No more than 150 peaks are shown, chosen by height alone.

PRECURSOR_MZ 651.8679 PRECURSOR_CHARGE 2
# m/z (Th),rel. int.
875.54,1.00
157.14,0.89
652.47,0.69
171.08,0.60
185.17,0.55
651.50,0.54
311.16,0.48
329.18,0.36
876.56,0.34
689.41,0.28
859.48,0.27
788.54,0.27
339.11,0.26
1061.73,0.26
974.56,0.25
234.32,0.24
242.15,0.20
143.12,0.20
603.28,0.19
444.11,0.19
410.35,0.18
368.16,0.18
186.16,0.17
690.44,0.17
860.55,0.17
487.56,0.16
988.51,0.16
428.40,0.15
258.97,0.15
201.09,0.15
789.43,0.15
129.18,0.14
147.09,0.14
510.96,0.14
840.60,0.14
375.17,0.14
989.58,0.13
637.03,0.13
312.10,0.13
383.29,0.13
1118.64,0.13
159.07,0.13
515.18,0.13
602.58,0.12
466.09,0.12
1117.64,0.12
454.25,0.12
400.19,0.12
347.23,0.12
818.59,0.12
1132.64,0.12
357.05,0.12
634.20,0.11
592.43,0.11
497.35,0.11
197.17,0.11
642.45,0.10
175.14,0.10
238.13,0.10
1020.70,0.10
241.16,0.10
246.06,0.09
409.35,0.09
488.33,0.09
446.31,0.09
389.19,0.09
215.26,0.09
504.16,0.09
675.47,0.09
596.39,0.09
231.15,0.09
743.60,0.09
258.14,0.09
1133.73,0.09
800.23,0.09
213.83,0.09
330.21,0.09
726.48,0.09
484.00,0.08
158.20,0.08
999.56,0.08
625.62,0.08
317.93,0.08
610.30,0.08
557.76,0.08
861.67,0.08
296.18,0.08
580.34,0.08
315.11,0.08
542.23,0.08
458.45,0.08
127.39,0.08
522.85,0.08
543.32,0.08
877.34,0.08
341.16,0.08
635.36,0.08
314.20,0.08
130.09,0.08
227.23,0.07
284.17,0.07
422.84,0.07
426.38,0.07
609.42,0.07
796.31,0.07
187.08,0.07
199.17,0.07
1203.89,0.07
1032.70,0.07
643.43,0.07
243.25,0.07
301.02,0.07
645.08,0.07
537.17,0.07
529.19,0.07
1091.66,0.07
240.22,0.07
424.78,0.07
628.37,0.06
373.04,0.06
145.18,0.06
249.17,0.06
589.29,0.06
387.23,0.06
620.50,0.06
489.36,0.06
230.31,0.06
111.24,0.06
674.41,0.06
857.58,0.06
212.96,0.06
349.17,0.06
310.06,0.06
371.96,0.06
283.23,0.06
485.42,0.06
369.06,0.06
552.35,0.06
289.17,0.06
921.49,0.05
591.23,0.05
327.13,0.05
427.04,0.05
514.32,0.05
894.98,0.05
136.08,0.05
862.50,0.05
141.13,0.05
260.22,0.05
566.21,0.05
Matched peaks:
| m/z | ion |
|---|---|
| 147.09 | y1 +K |
| 347.23 | y3 +IS |
| 446.31 | y4 +V |
| 689.41 | y7 +GSV |
| 818.59 | y8 +E |
| 875.54 | y9 +G |
| 974.56 | y10 +V |
| 1061.73 | y11 +S |
| 1132.64 | y12 +A |
| 602.58 | y13^2 +A |
| 171.08 | b2 +VA |
| 242.15 | b3 +A |
| 329.18 | b4 +S |
| 485.42 | b6 +VG |
| 311.16 | b4-18 |
| 596.39 | b7-18 |
| 143.12 | a2 |
| 690.44 | y7+i |
| 876.56 | y9+i |
| 1133.73 | y12+i |
ID: VAASVGEGSVVISK
ID confidence: 0.99
Not ruled out: -
Modified residues: none
Precursor error: +1.7 ppm
Intensity explained: 26%
Backbone bonds with an ion: 10 of 13
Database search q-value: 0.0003
Observed mass: 1301.721 Da
Residues the ladder does not order: G8-V10, I12-S13

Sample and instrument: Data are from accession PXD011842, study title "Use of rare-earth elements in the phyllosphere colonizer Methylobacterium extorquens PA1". The biological material was derived from Methylorubrum extorquens PA1. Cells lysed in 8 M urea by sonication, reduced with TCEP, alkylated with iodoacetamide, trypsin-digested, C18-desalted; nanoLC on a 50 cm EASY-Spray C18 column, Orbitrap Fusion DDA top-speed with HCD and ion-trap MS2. Experimental condition: strain: PA1; material: bacterial cells. The sample was digested using trypsin. Fragmentation was carried out by HCD, with Orbitrap Fusion as the instrument. MS2 resolution: low (0.5 m/z tolerance).